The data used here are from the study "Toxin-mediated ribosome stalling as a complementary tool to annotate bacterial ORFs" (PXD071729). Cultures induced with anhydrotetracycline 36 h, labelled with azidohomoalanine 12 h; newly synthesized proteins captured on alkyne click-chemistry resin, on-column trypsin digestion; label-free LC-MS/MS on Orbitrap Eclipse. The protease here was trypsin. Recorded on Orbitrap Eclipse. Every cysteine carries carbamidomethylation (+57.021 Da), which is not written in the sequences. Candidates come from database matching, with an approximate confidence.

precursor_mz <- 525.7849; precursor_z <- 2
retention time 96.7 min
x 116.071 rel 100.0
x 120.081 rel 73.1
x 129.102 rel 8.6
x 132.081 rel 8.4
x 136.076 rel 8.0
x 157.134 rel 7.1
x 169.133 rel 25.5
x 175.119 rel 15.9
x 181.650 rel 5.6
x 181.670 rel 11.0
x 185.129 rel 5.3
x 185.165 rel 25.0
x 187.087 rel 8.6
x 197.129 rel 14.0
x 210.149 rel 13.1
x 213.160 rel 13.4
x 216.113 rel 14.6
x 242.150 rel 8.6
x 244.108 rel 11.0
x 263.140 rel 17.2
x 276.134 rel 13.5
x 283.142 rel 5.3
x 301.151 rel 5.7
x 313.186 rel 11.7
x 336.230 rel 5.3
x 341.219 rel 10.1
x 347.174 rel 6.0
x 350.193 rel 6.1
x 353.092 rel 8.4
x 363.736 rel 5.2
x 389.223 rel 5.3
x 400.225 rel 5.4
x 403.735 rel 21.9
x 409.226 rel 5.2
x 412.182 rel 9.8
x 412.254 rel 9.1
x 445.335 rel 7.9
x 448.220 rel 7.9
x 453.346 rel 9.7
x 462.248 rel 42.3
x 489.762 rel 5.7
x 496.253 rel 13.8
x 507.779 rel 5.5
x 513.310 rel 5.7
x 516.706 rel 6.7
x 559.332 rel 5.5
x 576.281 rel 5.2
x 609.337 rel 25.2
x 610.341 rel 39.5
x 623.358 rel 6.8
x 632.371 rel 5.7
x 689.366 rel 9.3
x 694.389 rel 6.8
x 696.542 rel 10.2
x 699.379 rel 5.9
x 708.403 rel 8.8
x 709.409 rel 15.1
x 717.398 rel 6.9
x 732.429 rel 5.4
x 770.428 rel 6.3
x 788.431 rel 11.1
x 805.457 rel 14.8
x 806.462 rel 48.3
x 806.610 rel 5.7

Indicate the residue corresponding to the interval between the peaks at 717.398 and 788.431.
The match is alanine (A): gap 71.033, residue mass 71.037.

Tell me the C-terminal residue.
Proline, symbol P.

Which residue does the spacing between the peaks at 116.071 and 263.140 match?
A gap of 147.069 fits phenylalanine (F), residue mass 147.068.

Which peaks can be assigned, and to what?
y1 at 116.071, imm F at 120.081, a2 at 185.165, b2 at 213.160, y2 at 263.140, internal GAF at 276.134, internal QAT-H2O at 283.142, internal QAT at 301.151, internal FQA at 347.174, internal FQAT at 448.220, b5 at 559.332, b7-H2O at 699.379, b7 at 717.398, b8-H2O at 770.428, b8 at 788.431

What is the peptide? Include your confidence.
VIFQATGAFP, 0.99

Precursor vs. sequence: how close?
Against the calculated m/z of 525.7846, the error is +0.6 ppm.

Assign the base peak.
The ion y1 gives the peak at m/z 116.071; it corresponds to the last residue (P), charge 1+.

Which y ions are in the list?
y1 and y2.